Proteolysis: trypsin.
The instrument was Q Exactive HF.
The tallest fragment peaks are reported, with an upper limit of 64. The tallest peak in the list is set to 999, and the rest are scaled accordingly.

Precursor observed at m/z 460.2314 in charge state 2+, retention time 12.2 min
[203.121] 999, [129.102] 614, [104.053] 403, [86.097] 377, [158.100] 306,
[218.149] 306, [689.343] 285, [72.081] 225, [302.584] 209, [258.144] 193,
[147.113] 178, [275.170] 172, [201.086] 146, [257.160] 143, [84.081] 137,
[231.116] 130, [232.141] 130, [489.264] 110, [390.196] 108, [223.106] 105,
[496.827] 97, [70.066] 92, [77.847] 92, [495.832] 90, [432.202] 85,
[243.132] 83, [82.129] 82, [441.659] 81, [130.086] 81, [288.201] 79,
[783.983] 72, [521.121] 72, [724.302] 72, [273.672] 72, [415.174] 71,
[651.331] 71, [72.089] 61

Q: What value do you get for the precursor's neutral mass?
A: 918.448 Da, which is the difference m/z − 1.00728 multiplied by 2.

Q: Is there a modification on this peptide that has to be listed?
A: No reportable modification.

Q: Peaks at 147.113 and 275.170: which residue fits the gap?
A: Observed 128.057, residue mass 128.059, matched to glutamine (Q).

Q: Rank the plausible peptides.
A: MVAEVDQK
Chance of being right: 0.99
Also possible: none

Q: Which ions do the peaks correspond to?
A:
72.081 → imm(V)
84.081 → imm(K-NH3)
104.053 → imm(M)
129.102 → y1-H2O
130.086 → y1-NH3
147.113 → y1
201.086 → int(AE)
203.121 → a2
231.116 → b2
257.160 → y2-H2O
258.144 → y2-NH3
275.170 → y2
390.196 → y3
489.264 → y4
689.343 → y6

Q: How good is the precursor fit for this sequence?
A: Using the theoretical m/z of 460.2313, one obtains an error of +0.2 ppm.

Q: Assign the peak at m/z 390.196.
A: What appears at m/z 390.196 is y3, namely the last 3 residues (DQK), charge 1+.

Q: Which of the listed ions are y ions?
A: y1, y2, y3, y4 and y6.